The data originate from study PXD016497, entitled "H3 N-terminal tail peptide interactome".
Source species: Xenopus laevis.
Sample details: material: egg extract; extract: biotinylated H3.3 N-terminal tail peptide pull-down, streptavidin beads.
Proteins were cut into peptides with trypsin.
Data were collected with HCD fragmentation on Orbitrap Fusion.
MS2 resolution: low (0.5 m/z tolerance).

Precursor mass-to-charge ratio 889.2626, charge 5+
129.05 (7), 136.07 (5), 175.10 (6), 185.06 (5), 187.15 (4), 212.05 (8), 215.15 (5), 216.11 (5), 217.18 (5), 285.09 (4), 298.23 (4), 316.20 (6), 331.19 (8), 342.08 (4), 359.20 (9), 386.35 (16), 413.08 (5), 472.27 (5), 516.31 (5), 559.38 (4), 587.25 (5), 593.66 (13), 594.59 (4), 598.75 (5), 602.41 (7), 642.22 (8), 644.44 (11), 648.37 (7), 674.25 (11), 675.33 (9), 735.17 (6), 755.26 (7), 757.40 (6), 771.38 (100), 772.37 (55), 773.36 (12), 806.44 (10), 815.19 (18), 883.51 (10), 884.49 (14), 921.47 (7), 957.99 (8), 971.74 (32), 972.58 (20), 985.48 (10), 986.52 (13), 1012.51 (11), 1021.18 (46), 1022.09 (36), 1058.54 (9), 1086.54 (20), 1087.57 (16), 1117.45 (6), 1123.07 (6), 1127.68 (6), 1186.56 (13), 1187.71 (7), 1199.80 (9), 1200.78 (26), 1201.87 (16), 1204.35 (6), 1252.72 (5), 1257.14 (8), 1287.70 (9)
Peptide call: LYDRLFLHKTPEDPSEVPGGFLSDLNTNSLTTIPSALVER
Assignment confidence: 0.99
Modified residues: none
Molecular formula: C199H313N51O64
Calculated mass: 4441.2805 Da
Precursor error: -0.9 ppm
Explained intensity: 58%
Bond coverage: 17 of 39
Measured neutral mass: 4441.277 Da
Order taken from the database: L1-L5, F6-L7, P11-E12, P14-E16, P18-L30, L37-E39
Matched peaks: y7 = 771.38, y7+i = 772.37, b17(2+) = 1021.18, b16(2+) = 971.74, y10 = 1086.54, b13(2+) = 815.19, y7(2+) = 386.35, y10+i = 1087.57, y8 = 884.49, b9(2+) = 593.66, b9 = 1186.56, b10(2+) = 644.44, y6 = 674.25, y9 = 985.48, b8 = 1058.54, b10 = 1287.70, y11 or b21(2+) = 1199.80, b5(2+) = 331.19, b7 = 921.47, b9+i = 1187.71, b12(2+) = 757.40, y1 = 175.10, b20-18(2+) = 1117.45, y5 = 587.25, y4 = 516.31, Imm-Y = 136.07